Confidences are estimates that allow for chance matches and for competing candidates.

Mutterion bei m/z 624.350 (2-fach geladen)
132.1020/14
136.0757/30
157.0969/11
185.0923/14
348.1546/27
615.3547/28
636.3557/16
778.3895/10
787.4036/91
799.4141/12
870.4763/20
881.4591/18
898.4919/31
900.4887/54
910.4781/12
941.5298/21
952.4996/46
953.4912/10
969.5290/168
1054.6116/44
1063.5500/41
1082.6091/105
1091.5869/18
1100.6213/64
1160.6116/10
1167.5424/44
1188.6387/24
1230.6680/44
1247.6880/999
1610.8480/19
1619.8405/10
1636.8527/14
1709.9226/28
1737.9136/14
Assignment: RPRPEYVAIF
Estimated confidence: 0.99
PTMs: none; Formula: C59H90N16O14; Monoisotopic mass: 1246.6822 Da; Intensity explained: 71%; Bond coverage: 6 of 9
What each peak is: 1091.5869: y9+; 636.3557: b5+; 799.4141: b6+; 898.4919: b7+; 969.5290: b8+; 1082.6091: b9+; 881.4591: b7-NH3+; 952.4996: b8-NH3+; 941.5298: a8+; 1054.6116: a9+; 1247.6880: precursor+; 136.0757: imm. Y

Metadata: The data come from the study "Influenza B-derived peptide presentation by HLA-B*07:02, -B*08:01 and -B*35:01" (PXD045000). Sample organism: Homo sapiens. The sample: strain: C1R.B*07:02; material: B-lymphoblastoid cells; genotype: transfected with HLA-B*07:02; treatment: uninfected; extract: HLA class I peptides immunopurified with W6/32 antibody; fraction: pool 5. Digestion enzyme: none used. Measured on Q Exactive.